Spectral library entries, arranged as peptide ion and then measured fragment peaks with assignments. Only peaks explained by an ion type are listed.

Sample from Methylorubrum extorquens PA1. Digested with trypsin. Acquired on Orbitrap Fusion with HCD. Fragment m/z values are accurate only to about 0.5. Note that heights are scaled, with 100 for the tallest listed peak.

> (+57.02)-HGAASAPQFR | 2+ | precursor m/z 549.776
110.2/10 [imm. H] 120.2/6 [imm. F] 167.1/94 [a1] 175.2/11 [y1] 252.1/23 [b2] 323.2/5 [b3]
394.0/9 [b4] 481.4/6 [b5] 534.4/8 [b6-H2O] 541.1/41 [precursor-H2O++] 547.2/17 [y4] 552.3/3 [b6]
618.6/9 [y5] 705.3/15 [y6] 776.5/30 [y7] 777.6/15 [y7 isotope] 847.5/44 [y8] 848.5/13 [y8 isotope]
904.5/100 [y9] 905.5/35 [y9 isotope]
Reliability: strong, 85%
Runners-up: H(+57.02)GAASAPQFR: very weak, 5%

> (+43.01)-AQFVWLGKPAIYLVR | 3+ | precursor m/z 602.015
115.1/8 [b1] 120.2/11 [imm. F] 159.1/15 [imm. W] 175.2/13 [y1] 215.1/3 [a2] 226.2/4 [b2-NH3]
243.1/30 [b2] 362.3/4 [a3] 373.2/8 [b3-NH3] 387.2/7 [y3] 390.1/34 [b3] 416.3/21 [y7++]
480.4/16 [y8++] 489.3/17 [b4] 550.3/22 [y4] 565.4/11 [y10++] 658.6/58 [y11++] 663.5/10 [y5]
675.3/4 [b5] 708.3/21 [y12++] 734.5/11 [y6] 781.6/28 [y13++] 831.6/100 [y7] 832.7/20 [y7 isotope]
845.5/15 [b7 or y14++] 959.6/10 [y8] 960.5/4 [y8 isotope] 1016.7/33 [y9] 1017.7/12 [y9 isotope] 1129.7/5 [y10]
Reliability: strong, 85%

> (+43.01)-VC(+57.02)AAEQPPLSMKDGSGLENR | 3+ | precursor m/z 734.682
115.2/6 [a1] 143.2/5 [b1] 303.1/25 [b2] 374.1/12 [b3] 553.9/6 [y10++] 574.2/3 [b5]
687.7/9 [y19+++] 702.6/13 [y13++ or b6] 732.5/8 [y7] 751.2/100 [y14++] 799.5/2 [b7] 870.8/12 [y16-H2O++]
915.3/32 [y17++] 951.0/13 [y18++] 1030.7/7 [y19++] 1106.7/2 [y10] 1193.7/6 [y11] 1500.8/4 [y14]
1501.8/2 [y14 isotope]
Reliability: strong, 85%